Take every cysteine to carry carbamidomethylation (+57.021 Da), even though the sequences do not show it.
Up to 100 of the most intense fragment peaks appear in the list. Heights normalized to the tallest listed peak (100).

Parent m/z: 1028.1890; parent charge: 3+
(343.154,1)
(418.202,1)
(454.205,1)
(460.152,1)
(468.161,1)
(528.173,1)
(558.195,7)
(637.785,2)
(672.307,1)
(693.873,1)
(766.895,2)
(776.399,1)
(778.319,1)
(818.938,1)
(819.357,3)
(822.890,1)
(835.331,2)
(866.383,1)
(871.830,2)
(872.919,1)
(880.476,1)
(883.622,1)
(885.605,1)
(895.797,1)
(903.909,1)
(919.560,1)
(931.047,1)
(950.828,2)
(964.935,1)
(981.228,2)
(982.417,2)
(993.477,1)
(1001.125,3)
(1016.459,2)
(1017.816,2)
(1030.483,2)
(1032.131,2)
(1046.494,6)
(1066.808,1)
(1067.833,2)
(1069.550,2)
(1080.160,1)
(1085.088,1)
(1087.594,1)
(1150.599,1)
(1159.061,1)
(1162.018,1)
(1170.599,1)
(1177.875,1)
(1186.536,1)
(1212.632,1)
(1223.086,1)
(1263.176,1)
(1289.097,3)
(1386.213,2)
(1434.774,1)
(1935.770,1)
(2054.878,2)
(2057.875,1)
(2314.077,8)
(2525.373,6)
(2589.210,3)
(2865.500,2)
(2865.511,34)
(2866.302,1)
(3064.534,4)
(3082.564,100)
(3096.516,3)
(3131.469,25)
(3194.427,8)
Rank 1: GCPNEPNFGSLSALVYQHSIIPLALPCK (possible, 60%)
Measured neutral mass: 3081.545 Da
Peak labels:
- prec, 3082.56
- b5, 558.20
- y23, 2525.37
- y26, 2865.50
- y23++, 1263.18

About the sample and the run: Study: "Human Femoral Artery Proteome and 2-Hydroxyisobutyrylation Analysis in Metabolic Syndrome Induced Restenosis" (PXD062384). Species: Homo sapiens. The digestion used trypsin. Measurements were performed with timsTOF Pro as the instrument. Fragment peaks have been charge-reduced to 1+ wherever their charge could be determined.